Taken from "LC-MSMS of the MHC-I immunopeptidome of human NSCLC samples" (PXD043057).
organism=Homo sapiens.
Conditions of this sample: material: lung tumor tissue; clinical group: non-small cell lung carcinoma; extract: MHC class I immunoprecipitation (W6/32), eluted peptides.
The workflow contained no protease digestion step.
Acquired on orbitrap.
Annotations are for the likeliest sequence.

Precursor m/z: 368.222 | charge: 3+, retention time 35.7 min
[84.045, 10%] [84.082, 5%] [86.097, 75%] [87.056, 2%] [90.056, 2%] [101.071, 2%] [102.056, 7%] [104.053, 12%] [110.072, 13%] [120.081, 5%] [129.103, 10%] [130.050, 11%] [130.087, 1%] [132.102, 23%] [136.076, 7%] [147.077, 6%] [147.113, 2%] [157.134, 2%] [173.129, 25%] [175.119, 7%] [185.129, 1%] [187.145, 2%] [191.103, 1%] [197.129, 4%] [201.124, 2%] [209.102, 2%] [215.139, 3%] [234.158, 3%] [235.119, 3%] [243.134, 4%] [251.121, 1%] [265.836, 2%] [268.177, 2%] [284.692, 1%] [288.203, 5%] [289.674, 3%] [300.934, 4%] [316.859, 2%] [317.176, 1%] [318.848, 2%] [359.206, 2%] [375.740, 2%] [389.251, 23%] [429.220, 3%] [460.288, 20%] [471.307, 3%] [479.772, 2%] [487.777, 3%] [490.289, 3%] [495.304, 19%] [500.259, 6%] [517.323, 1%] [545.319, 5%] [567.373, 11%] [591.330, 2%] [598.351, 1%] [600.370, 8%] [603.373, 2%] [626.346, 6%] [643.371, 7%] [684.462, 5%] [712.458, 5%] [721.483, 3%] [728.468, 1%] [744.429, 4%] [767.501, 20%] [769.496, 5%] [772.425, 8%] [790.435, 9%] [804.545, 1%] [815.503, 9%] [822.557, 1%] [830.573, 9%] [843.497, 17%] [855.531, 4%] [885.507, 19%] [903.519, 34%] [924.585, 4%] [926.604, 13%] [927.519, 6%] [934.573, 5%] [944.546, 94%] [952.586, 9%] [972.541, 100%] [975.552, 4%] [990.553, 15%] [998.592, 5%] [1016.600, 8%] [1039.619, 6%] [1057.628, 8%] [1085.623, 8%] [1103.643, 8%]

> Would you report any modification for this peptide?
The answer is no.

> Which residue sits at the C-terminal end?
Arginine, i.e. R.

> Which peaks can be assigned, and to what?
84.08 = immonium K-NH3, 86.10 = immonium L/I, 87.06 = immonium N, 104.05 = immonium M, 175.12 = y1, 268.18 = b2-NH3, 288.20 = y2, 389.25 = y3, 460.29 = y4, 487.78 = y8^2, 495.30 = b4-NH3, 591.33 = y5, 626.35 = b5-NH3, 643.37 = b5

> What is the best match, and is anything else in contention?
#1 KRLNMATLR, probability 0.99

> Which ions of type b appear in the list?
b5.

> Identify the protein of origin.
ATP-dependent RNA helicase A (DHX9, Q08211), residues 943 to 951.